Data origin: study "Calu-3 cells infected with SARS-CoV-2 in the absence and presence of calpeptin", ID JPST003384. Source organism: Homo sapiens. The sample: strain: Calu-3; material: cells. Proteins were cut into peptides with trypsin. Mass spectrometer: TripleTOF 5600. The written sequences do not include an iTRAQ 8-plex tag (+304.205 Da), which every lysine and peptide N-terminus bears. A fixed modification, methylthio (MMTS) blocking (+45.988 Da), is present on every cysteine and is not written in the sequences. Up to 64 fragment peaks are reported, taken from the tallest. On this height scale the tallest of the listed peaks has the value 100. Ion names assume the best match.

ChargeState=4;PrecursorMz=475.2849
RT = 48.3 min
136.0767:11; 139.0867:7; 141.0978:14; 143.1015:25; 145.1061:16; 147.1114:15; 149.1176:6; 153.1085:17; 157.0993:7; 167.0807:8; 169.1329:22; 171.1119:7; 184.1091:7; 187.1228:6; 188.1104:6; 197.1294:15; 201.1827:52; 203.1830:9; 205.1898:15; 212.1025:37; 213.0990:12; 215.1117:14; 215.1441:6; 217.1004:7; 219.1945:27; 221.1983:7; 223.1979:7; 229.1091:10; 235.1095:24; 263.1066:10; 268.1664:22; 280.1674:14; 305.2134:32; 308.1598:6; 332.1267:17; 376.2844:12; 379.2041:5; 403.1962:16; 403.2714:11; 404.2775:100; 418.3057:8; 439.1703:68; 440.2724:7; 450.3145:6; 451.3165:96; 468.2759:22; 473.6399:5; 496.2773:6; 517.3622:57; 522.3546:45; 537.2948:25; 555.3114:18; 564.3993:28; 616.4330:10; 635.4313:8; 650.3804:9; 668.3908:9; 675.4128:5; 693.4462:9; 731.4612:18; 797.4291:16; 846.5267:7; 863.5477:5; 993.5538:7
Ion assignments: 451.3165 [y1], 522.3546 [y2], 635.4313 [y3], 846.5267 [y5], 404.2775 [b1], 517.3622 [b2], 616.4330 [b3], 731.4612 [b4], 376.2844 [a1], 305.2134 [tag ion]
Candidate: VIVDFSSPNIAK
Reliability: confident
Modifications: only the fixed ones
Formula: C73[13C]14H144N20[15N]2O24
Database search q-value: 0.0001
Organism: Homo sapiens